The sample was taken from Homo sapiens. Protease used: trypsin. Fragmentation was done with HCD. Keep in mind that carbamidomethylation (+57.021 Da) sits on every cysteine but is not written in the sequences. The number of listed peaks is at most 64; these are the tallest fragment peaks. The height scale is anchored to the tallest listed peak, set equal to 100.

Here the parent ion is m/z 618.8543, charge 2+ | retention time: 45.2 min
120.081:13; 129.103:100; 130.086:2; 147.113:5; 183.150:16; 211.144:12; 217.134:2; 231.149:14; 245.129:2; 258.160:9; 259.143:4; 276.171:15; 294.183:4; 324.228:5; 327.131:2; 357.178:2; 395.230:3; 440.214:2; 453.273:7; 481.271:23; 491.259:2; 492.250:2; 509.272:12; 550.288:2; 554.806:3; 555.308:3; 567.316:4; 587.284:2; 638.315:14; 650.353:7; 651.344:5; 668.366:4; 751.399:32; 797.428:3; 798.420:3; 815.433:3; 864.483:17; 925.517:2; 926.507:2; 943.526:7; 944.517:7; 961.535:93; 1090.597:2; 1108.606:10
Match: KFPLLENTFK
Posterior probability: 0.99
Calculated monoisotopic mass: 1235.6914 Da
Explained intensity: 91%
Taxon: Homo sapiens
Residues the ladder does not order: none
Fragment assignments:
120.081:13 = imm. F; 129.103:100 = y1-H2O; 130.086:2 = y1-NH3; 147.113:5 = y1; 183.150:16 = internal-PL-CO; 211.144:12 = internal-PL; 217.134:2 = internal-FP-CO; 231.149:14 = ?; 245.129:2 = internal-FP; 258.160:9 = b2-H2O; 259.143:4 = b2-NH3; 276.171:15 = b2; 294.183:4 = y2; 324.228:5 = internal-PLL; 327.131:2 = ?; 357.178:2 = internal-LEN; 395.230:3 = y3; 440.214:2 = ?; 453.273:7 = internal-PLLE; 481.271:23 = y8^2; 491.259:2 = y4-H2O; 492.250:2 = y4-NH3; 509.272:12 = y4; 550.288:2 = ?; 554.806:3 = y9^2; 555.308:3 = y9^2+i; 567.316:4 = internal-PLLEN; 587.284:2 = ?; 638.315:14 = y5; 650.353:7 = ?; 651.344:5 = ?; 668.366:4 = internal-PLLENT; 751.399:32 = y6; 797.428:3 = ?; 798.420:3 = ?; 815.433:3 = ?; 864.483:17 = y7; 925.517:2 = b8-H2O; 926.507:2 = b8-NH3; 943.526:7 = b8; 944.517:7 = y8-NH3; 961.535:93 = y8; 1090.597:2 = b9; 1108.606:10 = y9